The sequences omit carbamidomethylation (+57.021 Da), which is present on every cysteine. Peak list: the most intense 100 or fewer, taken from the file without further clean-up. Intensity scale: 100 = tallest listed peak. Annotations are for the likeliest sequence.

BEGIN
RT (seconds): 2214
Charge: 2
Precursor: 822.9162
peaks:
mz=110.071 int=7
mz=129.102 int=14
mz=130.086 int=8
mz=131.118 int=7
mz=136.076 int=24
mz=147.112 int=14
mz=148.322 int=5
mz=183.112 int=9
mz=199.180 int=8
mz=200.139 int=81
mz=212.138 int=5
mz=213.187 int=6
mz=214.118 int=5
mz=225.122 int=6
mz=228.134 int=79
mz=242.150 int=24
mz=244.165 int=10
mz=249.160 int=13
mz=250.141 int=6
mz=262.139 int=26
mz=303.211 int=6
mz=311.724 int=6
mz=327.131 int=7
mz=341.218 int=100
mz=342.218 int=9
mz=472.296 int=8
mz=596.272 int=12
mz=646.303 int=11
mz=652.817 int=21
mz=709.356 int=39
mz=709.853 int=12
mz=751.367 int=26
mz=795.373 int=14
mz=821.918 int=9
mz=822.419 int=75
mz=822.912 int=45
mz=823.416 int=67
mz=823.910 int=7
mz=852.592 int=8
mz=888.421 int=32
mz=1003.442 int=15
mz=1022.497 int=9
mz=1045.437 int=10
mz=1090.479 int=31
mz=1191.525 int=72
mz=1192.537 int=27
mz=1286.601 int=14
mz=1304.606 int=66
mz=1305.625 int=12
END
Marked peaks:
147.112: y1 +K
262.139: y2 +D
751.367: y7
888.421: y8 +H
1003.442: y9 +D
1090.479: y10 +S
1191.525: y11 +T
596.272: y11^2
1304.606: y12 +I
652.817: y12^2
709.356: y13^2 +I
228.134: b2 +NL
341.218: b3 +I
129.102: y1-18
130.086: y1-17
1286.601: y12-18
200.139: a2
822.912: parent^2
110.071: imm(H)
342.218: b3 iso1
709.853: y13^2 iso1
823.416: parent^2 iso1
823.910: parent^2 iso2
1192.537: y11 iso1
Hits:
1. NLIITSDHGMTTVDK, 0.99
Calculated mass: 1643.8189 Da; Precursor error: -0.6 ppm; Share of listed intensity explained: 73%; Bond coverage: 9 of 14; Observed mass: 1643.818 Da; Residues whose order the peaks leave open: N1-L2, G9-V13

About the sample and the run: The sample was taken from Homo sapiens. The peptide ions were fragmented by HCD.